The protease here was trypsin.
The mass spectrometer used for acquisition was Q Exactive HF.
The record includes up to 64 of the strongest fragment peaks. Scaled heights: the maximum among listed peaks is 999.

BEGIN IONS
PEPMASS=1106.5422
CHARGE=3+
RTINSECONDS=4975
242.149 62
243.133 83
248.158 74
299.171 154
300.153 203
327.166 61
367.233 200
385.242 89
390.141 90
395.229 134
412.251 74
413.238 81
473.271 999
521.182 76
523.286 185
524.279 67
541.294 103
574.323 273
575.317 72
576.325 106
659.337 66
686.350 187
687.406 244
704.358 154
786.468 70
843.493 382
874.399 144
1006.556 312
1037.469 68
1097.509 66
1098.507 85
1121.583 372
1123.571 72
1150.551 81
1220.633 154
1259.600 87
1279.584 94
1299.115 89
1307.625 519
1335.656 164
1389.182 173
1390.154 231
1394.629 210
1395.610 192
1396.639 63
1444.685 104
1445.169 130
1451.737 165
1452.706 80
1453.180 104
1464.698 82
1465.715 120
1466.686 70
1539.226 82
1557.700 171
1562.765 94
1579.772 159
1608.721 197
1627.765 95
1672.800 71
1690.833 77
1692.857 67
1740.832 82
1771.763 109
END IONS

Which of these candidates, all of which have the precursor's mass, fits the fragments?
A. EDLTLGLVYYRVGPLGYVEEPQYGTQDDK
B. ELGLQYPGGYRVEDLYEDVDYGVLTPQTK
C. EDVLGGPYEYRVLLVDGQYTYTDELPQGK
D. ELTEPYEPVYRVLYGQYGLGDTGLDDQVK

B = ELGLQYPGGYRVEDLYEDVDYGVLTPQTK. Tally of matched b and y ions: 0 for A, 21 for B, 2 for C and 1 for D.

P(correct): 99%
Interpreted peaks: int. LQ at 242.149 | b(2) at 243.133 | y(2) at 248.158 | int. GLQ at 299.171 | b(3) at 300.153 | int. TPQ at 327.166 | a(4) at 385.242 | b(4)-H2O at 395.229 | int. LGLQ at 412.251 | b(4) at 413.238 | y(4) at 473.271 | b(5)-H2O at 523.286 | b(5)-NH3 at 524.279 | b(5) at 541.294 | y(5) at 574.323 | y(12)-H2O(2+) at 659.337 | b(6)-H2O at 686.350 | y(6) at 687.406 | b(6) at 704.358 | y(7) at 786.468 | y(8) at 843.493 | y(9) at 1006.556 | y(10) at 1121.583 | y(11) at 1220.633 | y(23)-NH3(2+) at 1299.115 | y(23)(2+) at 1307.625 | y(12) at 1335.656 | y(24)(2+) at 1389.182 | y(25)-NH3(2+) at 1444.685 | y(25)(2+) at 1453.180 | y(13) at 1464.698 | y(14) at 1627.765 | b(15)-H2O at 1672.800 | b(15) at 1690.833 | y(15) at 1740.832